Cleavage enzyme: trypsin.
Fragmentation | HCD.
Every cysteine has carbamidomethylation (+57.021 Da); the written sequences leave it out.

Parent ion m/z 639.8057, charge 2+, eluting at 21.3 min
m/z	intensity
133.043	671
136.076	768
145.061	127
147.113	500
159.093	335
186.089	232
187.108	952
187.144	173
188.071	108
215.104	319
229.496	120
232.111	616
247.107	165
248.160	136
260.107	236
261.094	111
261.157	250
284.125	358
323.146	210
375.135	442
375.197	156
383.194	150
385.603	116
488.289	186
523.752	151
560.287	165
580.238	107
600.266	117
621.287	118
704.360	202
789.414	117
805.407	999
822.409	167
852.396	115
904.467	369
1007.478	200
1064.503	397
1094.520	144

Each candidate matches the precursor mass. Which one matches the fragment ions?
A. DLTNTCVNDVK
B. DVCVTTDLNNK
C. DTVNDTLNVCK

Which one? B, DVCVTTDLNNK. A count of matched b and y ions gives 1 for A, 10 for B and 1 for C.

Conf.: 99%
What each peak is:
ion	m/z
y1	147.113
y2	261.157
y3	375.197
y4	488.289
y6	704.360
y7	805.407
y8	904.467
y9	1064.503
b2	215.104
b3	375.135
y9-18^2+	523.752
a2	187.108
int(VC-28)	232.111
int(VC)	260.107
imm(C(cam))	133.043